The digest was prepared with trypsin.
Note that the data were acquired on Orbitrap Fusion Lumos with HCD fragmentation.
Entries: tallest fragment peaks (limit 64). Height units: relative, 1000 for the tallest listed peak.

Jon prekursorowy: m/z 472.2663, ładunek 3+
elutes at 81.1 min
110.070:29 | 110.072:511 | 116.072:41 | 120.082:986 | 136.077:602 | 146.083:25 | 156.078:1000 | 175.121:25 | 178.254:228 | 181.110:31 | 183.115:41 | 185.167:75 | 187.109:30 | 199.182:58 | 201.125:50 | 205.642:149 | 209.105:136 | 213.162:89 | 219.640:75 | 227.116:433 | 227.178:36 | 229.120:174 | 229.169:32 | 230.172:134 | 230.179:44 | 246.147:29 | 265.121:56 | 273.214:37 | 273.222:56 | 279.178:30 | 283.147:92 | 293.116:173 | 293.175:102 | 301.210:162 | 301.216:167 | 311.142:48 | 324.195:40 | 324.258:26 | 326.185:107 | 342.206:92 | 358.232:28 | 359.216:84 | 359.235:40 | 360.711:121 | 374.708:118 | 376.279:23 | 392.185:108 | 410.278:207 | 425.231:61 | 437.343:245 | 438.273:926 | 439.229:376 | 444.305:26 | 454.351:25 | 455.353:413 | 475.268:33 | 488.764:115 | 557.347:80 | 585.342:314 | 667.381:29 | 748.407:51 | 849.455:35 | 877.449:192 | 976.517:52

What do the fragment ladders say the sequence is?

Precursor at m/z 472.2663 and 3+, hence neutral mass 1413.777 Da.

y ladder, read from the C-terminal end, beginning with water plus a proton (19.018):
y1 156.078: +137.060 = H
y2 227.116: +71.038 = A
y3 326.185: +99.069 = V
y ion 667.381: +341.196 = a gap (residues unknown)
What is left from the last y ion to MH+: 747.40 = a gap (residues unknown)

b series, read from the N-terminus, beginning at a proton (1.007):
b1 301.210: +300.203 = A with the terminal +229.16
b2 438.273: +137.063 = H
b3 585.342: +147.069 = F
b4 748.407: +163.065 = Y
b5 877.449: +129.042 = E
b6 976.517: +99.068 = V

The complement of y 326.185 lies 113.09 from b 976.517: L/I

The match is the peptide [TMT6plex]-AHFYEVIVAH. Its calculated mass is 1413.761 Da. The steps do not tell L from I, so the letters chosen there are not shown by the ladders.

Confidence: 99%
Ion assignments:
* 156.078 = y1
* 227.116 = y2
* 326.185 = y3
* 667.381 = y6
* 301.210 = b1
* 438.273 = b2
* 219.640 = b2^2
* 585.342 = b3
* 293.175 = b3^2
* 748.407 = b4
* 374.708 = b4^2
* 877.449 = b5
* 439.229 = b5^2
* 976.517 = b6
* 488.764 = b6^2
* 209.105 = y2-18
* 273.214 = a1
* 410.278 = a2
* 557.347 = a3
* 849.455 = a5
* 185.167 = internal VI-28
* 201.125 = internal EV-28
* 213.162 = internal VI
* 229.120 = internal EV
* 265.121 = internal YE-28
* 283.147 = internal FY-28
* 293.116 = internal YE
* 311.142 = internal FY
* 324.195 = internal EVI-18
* 342.206 = internal EVI
* 392.185 = internal YEV
* 110.072 = imm H
* 120.082 = imm F
* 136.077 = imm Y
* 230.172 = intact tag